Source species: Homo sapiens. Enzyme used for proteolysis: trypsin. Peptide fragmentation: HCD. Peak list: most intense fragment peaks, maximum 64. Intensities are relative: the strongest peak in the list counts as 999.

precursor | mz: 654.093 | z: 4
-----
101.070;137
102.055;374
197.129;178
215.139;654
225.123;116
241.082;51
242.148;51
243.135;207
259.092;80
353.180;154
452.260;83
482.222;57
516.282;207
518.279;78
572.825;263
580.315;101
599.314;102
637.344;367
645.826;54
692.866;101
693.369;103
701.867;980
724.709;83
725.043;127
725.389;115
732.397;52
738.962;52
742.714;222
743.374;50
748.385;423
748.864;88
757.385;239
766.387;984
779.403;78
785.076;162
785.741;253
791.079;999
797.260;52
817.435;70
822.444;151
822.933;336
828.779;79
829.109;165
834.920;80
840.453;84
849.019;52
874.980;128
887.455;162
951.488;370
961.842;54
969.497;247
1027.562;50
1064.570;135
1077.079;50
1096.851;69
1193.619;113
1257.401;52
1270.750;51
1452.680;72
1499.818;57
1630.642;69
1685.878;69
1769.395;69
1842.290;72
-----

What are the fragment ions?
101.07 imm(Q); 102.06 a1; 215.14 a2; 225.12 b2-H2O; 241.08 int EE-H2O; 242.15 int LQ; 243.14 b2; 259.09 int EE; 353.18 b3-H2O; 516.28 y9^2; 572.83 y10^2; 580.32 b5-H2O; 637.34 y11^2; 692.87 y12-H2O^2; 693.37 y12-H2O^2 M+1; 701.87 y12^2; 724.71 y18^3; 725.04 y18^3 M+1; 748.39 y19^3; 757.39 y13-H2O^2; 766.39 y13^2; 791.08 y20^3; 822.44 b7-H2O; 822.93 y14^2; 828.78 y21^3; 829.11 y21^3 M+1; 840.45 b7; 887.46 y15^2; 951.49 b8-H2O; 969.50 b8; 1064.57 b9-H2O; 1193.62 b10-H2O; 1452.68 b12-NH3

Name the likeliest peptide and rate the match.
ELQARIEELEEELEAERTARAK 0.99